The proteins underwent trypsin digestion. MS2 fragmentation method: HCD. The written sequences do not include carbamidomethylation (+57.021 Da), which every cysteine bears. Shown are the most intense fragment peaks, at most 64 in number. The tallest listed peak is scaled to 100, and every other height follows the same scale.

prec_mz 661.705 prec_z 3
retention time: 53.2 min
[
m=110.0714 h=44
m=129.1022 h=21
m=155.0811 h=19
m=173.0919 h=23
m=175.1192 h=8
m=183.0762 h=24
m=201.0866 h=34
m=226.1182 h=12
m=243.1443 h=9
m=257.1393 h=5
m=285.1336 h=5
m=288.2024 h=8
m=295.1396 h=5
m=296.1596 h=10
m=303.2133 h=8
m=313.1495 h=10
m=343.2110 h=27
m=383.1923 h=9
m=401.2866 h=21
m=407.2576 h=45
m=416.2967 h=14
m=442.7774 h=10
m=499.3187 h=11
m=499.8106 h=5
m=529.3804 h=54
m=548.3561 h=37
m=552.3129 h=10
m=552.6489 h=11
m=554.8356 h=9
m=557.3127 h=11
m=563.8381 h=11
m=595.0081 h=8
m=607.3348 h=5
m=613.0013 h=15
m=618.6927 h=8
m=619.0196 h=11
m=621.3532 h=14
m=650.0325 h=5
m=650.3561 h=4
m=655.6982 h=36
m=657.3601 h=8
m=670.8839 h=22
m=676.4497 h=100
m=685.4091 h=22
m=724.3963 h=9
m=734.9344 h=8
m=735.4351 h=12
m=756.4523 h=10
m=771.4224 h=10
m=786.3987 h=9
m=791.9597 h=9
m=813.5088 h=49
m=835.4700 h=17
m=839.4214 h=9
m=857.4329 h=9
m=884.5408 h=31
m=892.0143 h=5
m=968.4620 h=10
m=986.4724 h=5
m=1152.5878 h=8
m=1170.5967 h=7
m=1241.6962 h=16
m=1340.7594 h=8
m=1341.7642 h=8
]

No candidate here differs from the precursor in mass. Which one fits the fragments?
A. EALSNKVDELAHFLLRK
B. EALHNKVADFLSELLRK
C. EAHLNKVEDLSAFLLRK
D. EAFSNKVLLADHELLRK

EALSNKVDELAHFLLRK, listed as A.

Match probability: 0.99
Identified fragments: immonium H at 110.0714, y_1-H2O at 129.1022, a_2 at 173.0919, b_2-H2O at 183.0762, b_2 at 201.0866, internal-NK at 243.1443, internal-HF-CO at 257.1393, internal-HF at 285.1336, b_3-H2O at 296.1596, y_2 at 303.2133, b_4-H2O at 383.1923, y_6++ at 407.2576, y_3 at 416.2967, y_7++ at 442.7774, y_8++ at 499.3187, y_4 at 529.3804, y_9-H2O++ at 554.8356, y_14+++ at 557.3127, y_9++ at 563.8381, y_15+++ at 595.0081, y_16+++ at 618.6927, y_10++ at 621.3532, precursor-H2O+++ at 655.6982, y_11++ at 670.8839, y_5 at 676.4497, b_7-H2O at 724.3963, y_12++ at 734.9344, y_12++ iso1 at 735.4351, y_13++ at 791.9597, y_6 at 813.5088, y_14++ at 835.4700, b_8-H2O at 839.4214, b_8 at 857.4329, y_7 at 884.5408, y_15++ at 892.0143, b_9-H2O at 968.4620, b_9 at 986.4724, b_11-H2O at 1152.5878, b_11 at 1170.5967, y_10 at 1241.6962, y_11 at 1340.7594, y_11 iso1 at 1341.7642